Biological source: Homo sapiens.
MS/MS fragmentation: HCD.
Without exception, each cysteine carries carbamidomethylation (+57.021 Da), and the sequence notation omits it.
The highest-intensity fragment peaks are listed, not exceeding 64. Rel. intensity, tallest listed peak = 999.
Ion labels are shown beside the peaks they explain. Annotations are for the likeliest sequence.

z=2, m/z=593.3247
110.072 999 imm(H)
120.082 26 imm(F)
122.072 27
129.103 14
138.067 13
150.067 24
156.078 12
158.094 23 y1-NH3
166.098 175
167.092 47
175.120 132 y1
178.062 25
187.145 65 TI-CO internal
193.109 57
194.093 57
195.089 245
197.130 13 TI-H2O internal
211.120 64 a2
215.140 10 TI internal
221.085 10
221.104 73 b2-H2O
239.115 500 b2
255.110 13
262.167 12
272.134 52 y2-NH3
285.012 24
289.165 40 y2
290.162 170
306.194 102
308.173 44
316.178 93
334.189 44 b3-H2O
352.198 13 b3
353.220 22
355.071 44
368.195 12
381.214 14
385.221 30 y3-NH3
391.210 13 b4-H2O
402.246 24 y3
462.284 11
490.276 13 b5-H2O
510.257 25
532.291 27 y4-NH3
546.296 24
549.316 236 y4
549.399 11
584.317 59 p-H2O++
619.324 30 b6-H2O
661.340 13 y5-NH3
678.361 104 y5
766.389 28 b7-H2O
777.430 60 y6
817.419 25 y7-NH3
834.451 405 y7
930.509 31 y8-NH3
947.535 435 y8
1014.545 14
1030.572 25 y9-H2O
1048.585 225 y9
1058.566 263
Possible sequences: {"HTIGVEFLNR": 0.99}
Elemental formula: C53H84N16O15 | Calculated mass: 1184.6302 Da | Bonds covered: 9 of 9 | Protein: Ras-related protein Rab-9B (RAB9B, Q9NP90) | Location: 38-47 | Order not fixed by the main ion series: none